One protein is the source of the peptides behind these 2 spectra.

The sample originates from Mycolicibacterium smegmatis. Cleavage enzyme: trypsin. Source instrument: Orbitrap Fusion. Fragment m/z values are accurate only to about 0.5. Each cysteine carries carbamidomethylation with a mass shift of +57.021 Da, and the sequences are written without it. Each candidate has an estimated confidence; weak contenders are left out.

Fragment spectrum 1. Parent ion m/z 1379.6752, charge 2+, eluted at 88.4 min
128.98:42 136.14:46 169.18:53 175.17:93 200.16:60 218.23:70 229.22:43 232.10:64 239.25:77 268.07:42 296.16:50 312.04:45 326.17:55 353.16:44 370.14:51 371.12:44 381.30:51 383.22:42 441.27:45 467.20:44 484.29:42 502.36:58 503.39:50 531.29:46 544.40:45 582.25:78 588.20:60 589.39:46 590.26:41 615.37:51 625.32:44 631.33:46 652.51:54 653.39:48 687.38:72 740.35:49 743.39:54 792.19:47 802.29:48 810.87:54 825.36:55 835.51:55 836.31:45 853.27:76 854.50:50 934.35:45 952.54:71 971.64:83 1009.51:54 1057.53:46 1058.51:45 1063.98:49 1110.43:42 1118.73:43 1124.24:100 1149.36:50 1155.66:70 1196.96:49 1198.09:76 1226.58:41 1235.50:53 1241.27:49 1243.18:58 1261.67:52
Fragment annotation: 175.17 = y1; 531.29 = y4; 687.38 = y6; 1155.66 = y10; 1226.58 = y11; 239.25 = b2; 296.16 = b3; 467.20 = b5; 582.25 = b6; 740.35 = b8; 853.27 = b9; 952.54 = b10; 1009.51 = b11; 1235.50 = b13
Call: THGNGDASLVGPEPEAAPLEEVGLGWR
Assignment confidence: 99%

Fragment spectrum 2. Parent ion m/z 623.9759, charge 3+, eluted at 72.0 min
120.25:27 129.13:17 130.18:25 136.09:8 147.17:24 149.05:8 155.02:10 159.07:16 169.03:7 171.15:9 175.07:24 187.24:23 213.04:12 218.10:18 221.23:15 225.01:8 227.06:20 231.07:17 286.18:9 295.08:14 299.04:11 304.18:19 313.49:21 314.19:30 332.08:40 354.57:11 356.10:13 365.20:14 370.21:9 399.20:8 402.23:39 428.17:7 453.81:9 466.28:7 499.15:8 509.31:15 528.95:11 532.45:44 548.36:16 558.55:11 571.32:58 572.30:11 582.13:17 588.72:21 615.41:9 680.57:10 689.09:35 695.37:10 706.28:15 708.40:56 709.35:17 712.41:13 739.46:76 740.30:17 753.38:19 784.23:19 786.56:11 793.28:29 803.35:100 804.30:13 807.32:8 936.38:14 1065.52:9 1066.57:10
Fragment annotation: 147.17 = y1; 218.10 = y2; 365.20 = y3; 807.32 = y7; 936.38 = y8; 1065.52 = y9; 582.13 = y10²⁺; 571.32 = b4; 286.18 = b4²⁺; 708.40 = b5; 532.45 = b8²⁺; 588.72 = b9²⁺; 689.09 = b11²⁺; 753.38 = b12²⁺; 130.18 = y1-NH3; 466.28 = y12-H2O³⁺; 615.41 = b10-H2O²⁺; 129.13 = a1 or y1-H2O; 120.25 = immonium F; 159.07 = immonium W; 572.30 = b4 isotope; 709.35 = b5 isotope
Call: RWLDHPEELAEEFAK
Assignment confidence: 99%

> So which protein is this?
Catalase-peroxidase 1 (katG1, A0R609).

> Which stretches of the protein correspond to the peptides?
THGNGDASLVGPEPEAAPLEEVGLGWR (282-308), RWLDHPEELAEEFAK (403-417).

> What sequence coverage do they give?
Covered: 42 of 739 residues = 6%.